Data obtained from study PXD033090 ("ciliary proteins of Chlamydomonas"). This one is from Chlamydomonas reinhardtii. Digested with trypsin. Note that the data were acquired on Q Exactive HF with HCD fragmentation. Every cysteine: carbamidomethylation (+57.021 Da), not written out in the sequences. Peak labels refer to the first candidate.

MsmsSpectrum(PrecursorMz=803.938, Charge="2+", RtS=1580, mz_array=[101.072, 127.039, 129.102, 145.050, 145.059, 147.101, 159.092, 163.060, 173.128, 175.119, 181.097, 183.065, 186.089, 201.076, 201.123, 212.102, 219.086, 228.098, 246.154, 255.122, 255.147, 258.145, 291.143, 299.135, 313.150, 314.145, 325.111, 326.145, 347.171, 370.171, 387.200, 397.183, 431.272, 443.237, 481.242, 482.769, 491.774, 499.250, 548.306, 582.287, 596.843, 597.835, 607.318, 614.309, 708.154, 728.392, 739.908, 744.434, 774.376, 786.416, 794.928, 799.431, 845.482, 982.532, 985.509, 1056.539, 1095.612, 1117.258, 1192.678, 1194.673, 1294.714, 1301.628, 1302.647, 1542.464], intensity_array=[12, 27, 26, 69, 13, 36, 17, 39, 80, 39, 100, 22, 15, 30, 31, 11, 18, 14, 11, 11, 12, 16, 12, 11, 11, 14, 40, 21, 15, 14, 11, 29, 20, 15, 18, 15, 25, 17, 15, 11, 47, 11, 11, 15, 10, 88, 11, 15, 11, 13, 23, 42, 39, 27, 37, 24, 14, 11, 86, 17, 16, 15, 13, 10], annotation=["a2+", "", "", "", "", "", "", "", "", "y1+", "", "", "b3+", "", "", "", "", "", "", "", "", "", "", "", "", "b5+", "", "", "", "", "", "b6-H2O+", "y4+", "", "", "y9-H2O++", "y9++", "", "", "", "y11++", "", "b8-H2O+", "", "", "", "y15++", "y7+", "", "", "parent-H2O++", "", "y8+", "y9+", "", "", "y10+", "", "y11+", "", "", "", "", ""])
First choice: GAGGATPLHTALEAGKR
Certainty: 99%
Share of listed intensity explained: 28%; Bond coverage: 10 of 16; Protein: Flagellar associated protein (CHLRE_14g614850v5, A0A2K3CXH6); Protein's organism: Chlamydomonas reinhardtii; Precursor neutral mass: 1605.861 Da